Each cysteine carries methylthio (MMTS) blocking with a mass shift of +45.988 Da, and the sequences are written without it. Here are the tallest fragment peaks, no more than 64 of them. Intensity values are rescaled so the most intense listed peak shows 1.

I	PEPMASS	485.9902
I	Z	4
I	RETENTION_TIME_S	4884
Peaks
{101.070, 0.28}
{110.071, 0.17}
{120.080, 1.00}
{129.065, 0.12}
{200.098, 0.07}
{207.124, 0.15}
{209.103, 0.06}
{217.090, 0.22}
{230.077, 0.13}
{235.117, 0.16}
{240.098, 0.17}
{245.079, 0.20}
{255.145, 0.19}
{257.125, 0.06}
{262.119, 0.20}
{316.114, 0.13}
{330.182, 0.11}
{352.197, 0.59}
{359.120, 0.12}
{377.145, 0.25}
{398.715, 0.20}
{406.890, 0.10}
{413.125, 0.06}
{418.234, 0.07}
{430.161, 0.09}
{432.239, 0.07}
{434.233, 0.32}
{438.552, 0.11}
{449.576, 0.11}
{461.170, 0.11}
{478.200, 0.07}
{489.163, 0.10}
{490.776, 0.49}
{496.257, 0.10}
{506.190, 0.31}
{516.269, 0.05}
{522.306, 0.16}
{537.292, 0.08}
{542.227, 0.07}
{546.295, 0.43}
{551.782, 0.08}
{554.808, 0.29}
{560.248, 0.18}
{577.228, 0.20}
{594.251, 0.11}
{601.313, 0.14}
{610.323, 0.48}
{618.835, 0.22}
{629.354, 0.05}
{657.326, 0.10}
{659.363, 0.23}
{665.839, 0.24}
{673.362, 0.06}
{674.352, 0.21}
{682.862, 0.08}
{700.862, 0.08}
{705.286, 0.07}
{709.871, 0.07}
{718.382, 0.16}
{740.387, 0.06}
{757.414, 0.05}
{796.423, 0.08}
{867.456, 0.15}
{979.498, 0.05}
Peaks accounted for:
immonium Q	101.070
immonium H	110.071
immonium F	120.080
int PH-CO	207.124
int AH	209.103
int ND	230.077
int PH	235.117
int DE	245.079
y2	255.145
int QQ	257.125
b2	262.119
int DEA	316.114
y6 2+	330.182
y3	352.197
int NDE	359.120
b3	377.145
y7 2+	398.715
int NDEA	430.161
y8 2+	434.233
b4-NH3	489.163
y9 2+	490.776
b4	506.190
y5	522.306
y10-NH3 2+	546.295
y10 2+	554.808
b5	577.228
y11-NH3 2+	610.323
y11 2+	618.835
y6	659.363
y12-NH3 2+	674.352
y12 2+	682.862
b6	705.286
y13-NH3 2+	709.871
y13 2+	718.382
y7	796.423
y8	867.456
Call: FNDEAQQQLAHHGLPHV, probability 99%
PTMs: none | Chemical formula: C85H125N27O26 | Mass error: +1.4 ppm | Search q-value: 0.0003 | Protein match: Myoglobin-1 (myb-1, G3C8V8) | Protein positions: 160-176 | Protein's organism: Heligmosomoides polygyrus

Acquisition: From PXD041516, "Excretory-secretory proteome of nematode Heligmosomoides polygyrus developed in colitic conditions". The sample comes from Heligmosomoides polygyrus bakeri. The study compares the excretory-secretory proteins of Heligmosomoides polygyrus bakeri fourth-stage larvae, males and females, that developed in mice with dextran sulphate sodium-induced colitis or in untreated control mice. Larvae were collected six days after infection, cultured by sex, and their secreted proteins identified by LC-MS/MS. Protease for the digest: trypsin. Data acquired on LTQ Orbitrap Elite.